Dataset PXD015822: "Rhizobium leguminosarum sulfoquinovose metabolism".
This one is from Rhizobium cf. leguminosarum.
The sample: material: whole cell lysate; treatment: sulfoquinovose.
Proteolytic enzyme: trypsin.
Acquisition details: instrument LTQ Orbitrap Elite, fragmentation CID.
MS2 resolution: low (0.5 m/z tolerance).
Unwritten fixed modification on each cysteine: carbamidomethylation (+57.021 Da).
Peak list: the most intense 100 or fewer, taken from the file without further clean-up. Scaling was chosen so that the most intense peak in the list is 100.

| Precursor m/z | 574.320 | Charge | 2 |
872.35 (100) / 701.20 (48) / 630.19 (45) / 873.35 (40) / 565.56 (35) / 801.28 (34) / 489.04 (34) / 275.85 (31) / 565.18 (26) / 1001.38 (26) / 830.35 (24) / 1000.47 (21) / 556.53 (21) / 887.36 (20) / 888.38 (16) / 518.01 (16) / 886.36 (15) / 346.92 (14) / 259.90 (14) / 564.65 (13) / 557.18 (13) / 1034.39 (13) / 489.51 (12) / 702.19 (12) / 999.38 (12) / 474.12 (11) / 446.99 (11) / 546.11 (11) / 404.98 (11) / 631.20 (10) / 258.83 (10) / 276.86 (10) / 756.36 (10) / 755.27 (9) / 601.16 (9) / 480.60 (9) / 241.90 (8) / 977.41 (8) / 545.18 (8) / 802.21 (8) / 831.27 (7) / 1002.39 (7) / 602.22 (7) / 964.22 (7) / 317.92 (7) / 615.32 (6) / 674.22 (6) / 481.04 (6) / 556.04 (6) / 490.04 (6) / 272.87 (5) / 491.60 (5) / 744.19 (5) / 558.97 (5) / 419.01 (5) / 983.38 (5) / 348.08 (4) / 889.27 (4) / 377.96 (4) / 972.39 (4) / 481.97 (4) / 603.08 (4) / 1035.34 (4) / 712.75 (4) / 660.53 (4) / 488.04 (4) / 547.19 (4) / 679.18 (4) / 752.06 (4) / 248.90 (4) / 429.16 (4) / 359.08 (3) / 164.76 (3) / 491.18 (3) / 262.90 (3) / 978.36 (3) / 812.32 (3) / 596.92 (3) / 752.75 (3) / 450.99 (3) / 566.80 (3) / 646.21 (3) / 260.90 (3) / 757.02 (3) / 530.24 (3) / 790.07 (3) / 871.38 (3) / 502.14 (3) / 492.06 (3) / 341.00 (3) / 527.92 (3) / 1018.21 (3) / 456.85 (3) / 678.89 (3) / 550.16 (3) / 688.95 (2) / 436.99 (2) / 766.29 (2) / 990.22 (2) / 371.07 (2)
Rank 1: IGFEAGVDVIK (firm)
Modifications: none; Elemental formula: C53H86N12O16; Calculated mass: 1146.6285 Da; Observed mass: 1146.625 Da
Identified fragments: {"241.90": "y2-H2O", "259.90": "y2", "317.92": "b3", "359.08": "y3", "419.01": "a4", "429.16": "b4-H2O", "446.99": "b4", "474.12": "y4", "489.04": "y9^2+", "518.01": "b5", "557.18": "b6-H2O", "565.56": "prec-H2O^2+", "630.19": "y6", "631.20": "y6 isotope", "674.22": "b7", "701.20": "y7", "702.19": "y7 isotope", "812.32": "y8-H2O", "830.35": "y8", "831.27": "y8 isotope", "977.41": "y9", "978.36": "y9 isotope", "983.38": "b10-H2O", "1001.38": "b10", "1002.39": "b10 isotope", "1034.39": "y10", "1035.34": "y10 isotope"}